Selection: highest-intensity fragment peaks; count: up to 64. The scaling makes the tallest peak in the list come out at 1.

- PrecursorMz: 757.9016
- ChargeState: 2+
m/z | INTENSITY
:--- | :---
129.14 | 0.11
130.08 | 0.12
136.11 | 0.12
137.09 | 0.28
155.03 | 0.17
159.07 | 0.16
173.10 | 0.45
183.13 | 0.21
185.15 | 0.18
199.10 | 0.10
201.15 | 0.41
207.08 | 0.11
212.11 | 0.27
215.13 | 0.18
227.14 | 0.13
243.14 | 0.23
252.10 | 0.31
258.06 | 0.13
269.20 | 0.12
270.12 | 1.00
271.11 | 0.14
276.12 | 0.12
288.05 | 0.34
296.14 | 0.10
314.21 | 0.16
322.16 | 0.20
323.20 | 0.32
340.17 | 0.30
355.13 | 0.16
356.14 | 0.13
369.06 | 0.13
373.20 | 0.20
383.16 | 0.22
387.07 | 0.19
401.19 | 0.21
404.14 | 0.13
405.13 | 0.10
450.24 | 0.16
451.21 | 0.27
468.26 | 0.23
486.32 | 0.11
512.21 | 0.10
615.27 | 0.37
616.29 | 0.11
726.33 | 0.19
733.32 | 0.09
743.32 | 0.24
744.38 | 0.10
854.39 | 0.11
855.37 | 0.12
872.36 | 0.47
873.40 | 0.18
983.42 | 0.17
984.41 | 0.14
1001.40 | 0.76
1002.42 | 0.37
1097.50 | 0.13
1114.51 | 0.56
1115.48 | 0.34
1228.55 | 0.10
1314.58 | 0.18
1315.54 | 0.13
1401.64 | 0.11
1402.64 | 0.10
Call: ISSLLEEQFQQGK(+8.01) (very high)
Taxon: Homo sapiens
Measured neutral mass: 1513.789 Da
Matched peaks: y1 +K(+8.01) 155.03, y2 +G 212.11, y3 +Q 340.17, y4 +Q 468.26, y5 +F 615.27, y6 +Q 743.32, y7 +E 872.36, y8 +E 1001.40, y9 +L 1114.51, y11 +SL 1314.58, y12 +S 1401.64, b2 +IS 201.15, b3 +S 288.05, b4 +L 401.19, y1-H2O 137.09, y3-H2O 322.16, y4-H2O 450.24, y4-NH3 451.21, y6-NH3 726.33, y7-H2O 854.39, y7-NH3 855.37, y8-H2O 983.42, y9-NH3 1097.50, b2-H2O 183.13, b3-H2O 270.12, b4-H2O 383.16, a2 173.10, a4 373.20, a5 486.32, y5 iso1 616.29, y6 iso1 744.38, y7 iso1 873.40, y8 iso1 1002.42, y9 iso1 1115.48, y11 iso1 1315.54, y12 iso1 1402.64

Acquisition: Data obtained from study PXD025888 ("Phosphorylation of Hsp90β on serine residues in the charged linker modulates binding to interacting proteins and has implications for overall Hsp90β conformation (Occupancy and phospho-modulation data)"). The sample analysed here came from Homo sapiens. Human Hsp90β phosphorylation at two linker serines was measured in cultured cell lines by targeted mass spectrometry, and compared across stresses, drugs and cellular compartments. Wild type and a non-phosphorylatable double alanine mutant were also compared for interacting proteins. Spectra were acquired on Orbitrap Fusion. Low-resolution MS/MS; allow 0.5 m/z on fragment masses.